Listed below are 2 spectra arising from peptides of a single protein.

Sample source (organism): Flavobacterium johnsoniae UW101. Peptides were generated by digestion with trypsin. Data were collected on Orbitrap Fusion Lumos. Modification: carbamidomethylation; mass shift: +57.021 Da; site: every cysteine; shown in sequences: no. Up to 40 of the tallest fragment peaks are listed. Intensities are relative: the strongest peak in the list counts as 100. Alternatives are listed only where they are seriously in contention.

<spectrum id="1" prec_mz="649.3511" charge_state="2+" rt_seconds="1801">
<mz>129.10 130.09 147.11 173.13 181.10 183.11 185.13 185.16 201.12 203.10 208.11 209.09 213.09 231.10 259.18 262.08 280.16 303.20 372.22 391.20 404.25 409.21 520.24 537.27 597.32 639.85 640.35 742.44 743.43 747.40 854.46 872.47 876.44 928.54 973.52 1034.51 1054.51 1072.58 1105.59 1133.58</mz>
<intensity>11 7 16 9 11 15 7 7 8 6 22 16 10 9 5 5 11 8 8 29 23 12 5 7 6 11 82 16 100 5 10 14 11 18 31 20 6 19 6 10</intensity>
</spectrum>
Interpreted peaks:
y1	147.11
y3	303.20
y4	404.25
y7	743.43
y7^2+	372.22
y8	872.47
y9	973.52
y10	1072.58
y1-18	129.10
y1-17	130.09
y8-18	854.46
b2-18	208.11
b2-17	209.09
b4-17	409.21
b5-18	537.27
b7-18	747.40
b8-18	876.44
b10-18	1034.51
b11-18	1133.58
p-18^2+	640.35
internal VT-28	173.13
internal VT-18	183.11
internal VT	201.12
internal TE-28	203.10
internal TE-18	213.09
internal TE	231.10
internal PLQ[Deamidated]TGV	597.32
Proposed peptides:
  QPVTEPLQ[Deamidated]TGVK (confidence 0.98)

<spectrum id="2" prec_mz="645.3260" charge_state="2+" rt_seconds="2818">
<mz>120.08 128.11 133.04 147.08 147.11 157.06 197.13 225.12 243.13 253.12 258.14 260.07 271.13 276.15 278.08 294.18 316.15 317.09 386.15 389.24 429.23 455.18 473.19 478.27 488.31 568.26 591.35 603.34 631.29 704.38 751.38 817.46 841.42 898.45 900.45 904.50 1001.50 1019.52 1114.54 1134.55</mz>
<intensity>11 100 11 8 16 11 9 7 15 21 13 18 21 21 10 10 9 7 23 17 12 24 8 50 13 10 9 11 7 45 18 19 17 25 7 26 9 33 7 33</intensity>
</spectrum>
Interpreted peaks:
y1	147.11
y2	276.15
y3	389.24
y4	488.31
y5	603.34
y6	704.38
y7	817.46
y8	904.50
y9	1019.52
y10	1134.55
b2	271.13
b3	386.15
b4	473.19
y2-18	258.14
y9-18	1001.50
b2-18	253.12
b4-18	455.18
b5-18	568.26
a1	128.11
a2	243.13
internal DSI	316.15
internal ITDV	429.23
Proposed peptides:
  [Acetyl]-LDDSITDVIEK (confidence 0.90)

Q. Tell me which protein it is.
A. ATP synthase subunit alpha (atpA, A5FL34).

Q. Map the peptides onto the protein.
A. QPVTEPLQTGVK (142-153), LDDSITDVIEK (505-515).

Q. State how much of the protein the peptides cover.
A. 23 of the 525 residues, or 4%.